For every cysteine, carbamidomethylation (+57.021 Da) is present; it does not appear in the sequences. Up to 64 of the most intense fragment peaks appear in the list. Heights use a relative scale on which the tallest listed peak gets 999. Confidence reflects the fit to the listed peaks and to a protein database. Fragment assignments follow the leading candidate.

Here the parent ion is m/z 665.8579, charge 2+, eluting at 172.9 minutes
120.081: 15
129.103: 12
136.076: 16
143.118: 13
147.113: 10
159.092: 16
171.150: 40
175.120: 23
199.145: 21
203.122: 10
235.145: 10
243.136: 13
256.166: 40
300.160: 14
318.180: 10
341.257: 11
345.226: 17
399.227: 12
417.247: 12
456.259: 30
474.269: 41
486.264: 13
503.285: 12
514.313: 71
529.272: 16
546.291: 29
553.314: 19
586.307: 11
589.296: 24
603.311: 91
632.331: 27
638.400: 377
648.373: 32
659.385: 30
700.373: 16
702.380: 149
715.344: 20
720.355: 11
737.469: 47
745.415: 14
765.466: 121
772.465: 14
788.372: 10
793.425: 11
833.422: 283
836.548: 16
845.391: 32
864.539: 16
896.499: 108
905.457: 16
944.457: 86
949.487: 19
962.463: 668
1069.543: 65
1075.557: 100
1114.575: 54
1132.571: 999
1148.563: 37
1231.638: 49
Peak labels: 1132.571 -> y10 | 962.463 -> y8 | 833.422 -> y7 | 702.380 -> y6 | 1075.557 -> y9 | 603.311 -> y5 | 944.457 -> y8-H2O | 1231.638 -> y11 | 474.269 -> y4 | 256.166 -> b3 | 171.150 -> a2 | 456.259 -> y4-H2O | 175.120 -> y1 | 199.145 -> b2 | 345.226 -> y3 | 529.272 -> y9-H2O^2 | 243.136 -> int(IE) | 399.227 -> int(VGIE)
Top candidate: VVGIEMVEEAVR [99%]
PTMs: none | Calculated mass: 1329.6962 Da | Share of listed intensity explained: 65% | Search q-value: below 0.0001 | Protein match: tRNA (Uracil-5-)-methyltransferase (BN1205_001350, B6KHN4) | Location: 833-844 | Species: Toxoplasma gondii
Apparently also in the isolation window: MVSDINNAWGCLEQVEK [z=3] - 147.113 -> y1 | 503.285 -> y4 | 632.331 -> y5 | 745.415 -> y6 | 845.391 -> b8

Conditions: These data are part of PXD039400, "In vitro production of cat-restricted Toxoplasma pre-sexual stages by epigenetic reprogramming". Species listed for the study: Homo sapiens and Toxoplasma gondii RH. Sample details: strain: RH AP2XII-1 mAID / AP2XI-2 mAID; material: infected human foreskin fibroblast cells; genotype: AP2XII-1 and AP2XI-2 conditional double knockdown (auxin-inducible degron); treatment: indole-3-acetic acid (AP2 depletion); time: 48 h; medium: DMEM with 10% fetal bovine serum. Digested with trypsin. The experiment used Q Exactive HF as its mass spectrometer.